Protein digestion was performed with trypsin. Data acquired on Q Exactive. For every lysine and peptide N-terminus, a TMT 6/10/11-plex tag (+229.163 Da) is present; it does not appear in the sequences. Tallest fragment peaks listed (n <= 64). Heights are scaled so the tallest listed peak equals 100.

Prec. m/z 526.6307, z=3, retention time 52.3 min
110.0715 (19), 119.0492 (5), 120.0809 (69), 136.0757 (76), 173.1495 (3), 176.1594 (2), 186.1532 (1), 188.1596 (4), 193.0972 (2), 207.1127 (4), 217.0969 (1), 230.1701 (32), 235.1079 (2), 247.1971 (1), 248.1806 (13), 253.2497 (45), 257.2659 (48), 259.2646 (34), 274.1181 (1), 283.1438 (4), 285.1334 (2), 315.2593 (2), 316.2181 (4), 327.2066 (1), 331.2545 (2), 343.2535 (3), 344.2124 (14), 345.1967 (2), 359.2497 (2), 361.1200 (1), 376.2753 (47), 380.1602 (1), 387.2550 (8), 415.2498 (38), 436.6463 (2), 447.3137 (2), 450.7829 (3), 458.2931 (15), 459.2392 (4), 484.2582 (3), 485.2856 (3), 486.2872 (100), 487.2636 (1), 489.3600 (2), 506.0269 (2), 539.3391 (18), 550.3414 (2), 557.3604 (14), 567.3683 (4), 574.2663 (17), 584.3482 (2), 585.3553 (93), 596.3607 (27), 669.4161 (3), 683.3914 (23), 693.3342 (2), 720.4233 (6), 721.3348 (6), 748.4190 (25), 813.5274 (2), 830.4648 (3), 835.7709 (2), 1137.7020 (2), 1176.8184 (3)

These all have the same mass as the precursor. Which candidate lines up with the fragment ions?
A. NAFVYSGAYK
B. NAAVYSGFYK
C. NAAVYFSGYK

The answer is C. b and y ions with a match: 4 for A, 8 for B and 10 for C.

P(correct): 99%
Annotated peaks: 120.0809: immonium F; 136.0757: immonium Y; 207.1127: int. FS-CO; 217.0969: int. FS-H2O; 230.1701: tag ion; 235.1079: int. FS; 316.2181: a(1); 344.2124: b(1); 359.2497: y(1)-NH3; 376.2753: y(1); 387.2550: a(2); 415.2498: b(2); 458.2931: a(3); 486.2872: b(3); 539.3391: y(2); 557.3604: a(4); 585.3553: b(4); 596.3607: y(3); 683.3914: y(4); 720.4233: a(5); 748.4190: b(5); 830.4648: y(5)